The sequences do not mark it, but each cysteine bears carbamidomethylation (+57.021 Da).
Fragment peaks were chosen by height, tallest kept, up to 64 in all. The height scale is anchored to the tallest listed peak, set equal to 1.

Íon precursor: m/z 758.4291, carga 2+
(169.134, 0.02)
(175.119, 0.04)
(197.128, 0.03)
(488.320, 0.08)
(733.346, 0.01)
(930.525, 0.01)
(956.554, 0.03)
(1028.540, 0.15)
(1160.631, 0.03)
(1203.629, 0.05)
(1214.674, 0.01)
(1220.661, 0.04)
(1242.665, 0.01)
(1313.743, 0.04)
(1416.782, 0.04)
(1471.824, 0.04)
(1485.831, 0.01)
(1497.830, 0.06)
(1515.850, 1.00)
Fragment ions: 175.119 -> y1, 488.320 -> y4, 1220.661 -> y11, 1416.782 -> y13, 197.128 -> b2, 1028.540 -> b10, 1242.665 -> b12, 1203.629 -> y11-NH3, 169.134 -> a2, 1214.674 -> a12, 1515.850 -> precursor
Candidates:
  VPVPNVSVVDLTVR with a sodium ion in place of a proton (+21.982 Da) (unlocalised) - 40%
  something else - 60%
Observed mass: 1514.844 Da

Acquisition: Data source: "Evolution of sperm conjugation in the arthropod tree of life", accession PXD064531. Sample conditions: organism: Cuerna striata; material: spermatostyles (pooled from several males); extract: SDS-PAGE gel slice, in-gel tryptic digest; fraction: gel slice 3. Proteins were proteolysed with trypsin. The peptides were measured on Orbitrap Fusion Lumos.